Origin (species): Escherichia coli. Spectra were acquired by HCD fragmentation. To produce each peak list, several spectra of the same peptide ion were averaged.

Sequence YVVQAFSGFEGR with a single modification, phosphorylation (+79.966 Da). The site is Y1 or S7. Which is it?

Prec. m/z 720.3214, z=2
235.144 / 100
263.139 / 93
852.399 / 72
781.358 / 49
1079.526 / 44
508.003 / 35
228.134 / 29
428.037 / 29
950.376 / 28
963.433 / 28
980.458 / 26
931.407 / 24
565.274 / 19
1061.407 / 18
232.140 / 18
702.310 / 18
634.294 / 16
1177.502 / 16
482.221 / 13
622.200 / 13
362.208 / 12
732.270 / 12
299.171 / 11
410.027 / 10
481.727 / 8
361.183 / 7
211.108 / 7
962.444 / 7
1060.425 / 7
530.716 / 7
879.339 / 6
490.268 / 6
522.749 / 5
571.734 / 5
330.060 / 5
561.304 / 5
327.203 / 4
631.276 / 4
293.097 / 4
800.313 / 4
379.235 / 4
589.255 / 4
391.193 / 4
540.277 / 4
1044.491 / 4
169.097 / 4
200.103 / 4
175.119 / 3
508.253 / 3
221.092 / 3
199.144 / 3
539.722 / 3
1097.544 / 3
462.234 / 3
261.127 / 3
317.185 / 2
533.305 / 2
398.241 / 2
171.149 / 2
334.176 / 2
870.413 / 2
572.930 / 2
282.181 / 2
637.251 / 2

Looking at b2 at 263.139, y8 at 950.376 and y10 at 1177.502, the match is with S7, not with Y1. The site is S7, and the peptide is written YVVQAFS(+79.97)GFEGR.

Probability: 99%
Matched peaks: {"235.144": "a2", "263.139": "b2", "852.399": "y8-H3PO4", "781.358": "y7-H3PO4", "1079.526": "y10-H3PO4", "228.134": "internal-VQ", "950.376": "y8", "980.458": "y9-H3PO4", "565.274": "y5", "232.140": "y2", "634.294": "y6-H3PO4", "1177.502": "y10", "362.208": "b3", "732.270": "y6", "299.171": "internal-VQA", "361.183": "y3", "1060.425": "y9-H2O", "530.716": "y9-H2O^2", "879.339": "y7", "490.268": "b4", "561.304": "b5", "327.203": "internal-VVQ", "589.255": "y10^2", "200.103": "internal-QA", "175.119": "y1", "508.253": "y4", "199.144": "internal-VV", "539.722": "y9^2", "533.305": "a5", "398.241": "internal-VVQA", "171.149": "internal-VV-CO"}